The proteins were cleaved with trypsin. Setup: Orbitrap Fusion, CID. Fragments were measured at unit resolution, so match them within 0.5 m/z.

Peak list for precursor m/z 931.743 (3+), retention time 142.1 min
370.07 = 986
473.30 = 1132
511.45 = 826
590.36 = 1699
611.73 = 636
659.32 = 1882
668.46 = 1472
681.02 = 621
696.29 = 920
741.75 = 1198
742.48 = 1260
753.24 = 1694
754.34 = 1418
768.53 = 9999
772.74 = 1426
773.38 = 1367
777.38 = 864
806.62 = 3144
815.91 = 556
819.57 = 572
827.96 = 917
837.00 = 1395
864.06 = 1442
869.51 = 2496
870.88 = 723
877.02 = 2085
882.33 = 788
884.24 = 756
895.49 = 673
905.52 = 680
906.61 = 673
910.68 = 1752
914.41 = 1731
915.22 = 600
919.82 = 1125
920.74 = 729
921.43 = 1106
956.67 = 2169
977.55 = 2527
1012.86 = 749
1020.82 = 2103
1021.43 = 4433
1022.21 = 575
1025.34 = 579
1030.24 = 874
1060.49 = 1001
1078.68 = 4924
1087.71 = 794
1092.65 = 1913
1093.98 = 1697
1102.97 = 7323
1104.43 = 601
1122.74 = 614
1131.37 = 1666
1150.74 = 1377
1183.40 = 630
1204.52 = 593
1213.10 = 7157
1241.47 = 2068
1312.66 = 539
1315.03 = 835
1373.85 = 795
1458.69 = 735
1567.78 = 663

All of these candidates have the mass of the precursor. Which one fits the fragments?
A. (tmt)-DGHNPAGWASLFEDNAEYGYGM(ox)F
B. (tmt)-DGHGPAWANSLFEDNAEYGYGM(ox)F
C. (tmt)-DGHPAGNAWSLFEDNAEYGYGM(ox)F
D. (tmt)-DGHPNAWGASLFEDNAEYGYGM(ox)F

Result: B, (tmt)-DGHGPAWANSLFEDNAEYGYGM(ox)F.

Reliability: 0.99
Fragment annotation:
370.07 y3
511.45 b8++
590.36 y5
611.73 b10++
659.32 b11-H2O++
668.46 b11++
741.75 b12++
753.24 y6
806.62 b13++
864.06 b14++
882.33 y7
956.67 b16++
1020.82 b17++
1021.43 b8
1093.98 b18-NH3++ or b18-H2O++
1102.97 b18++
1131.37 b19++
1204.52 b10-H2O
1241.47 b21++
1315.03 b22++
1458.69 y12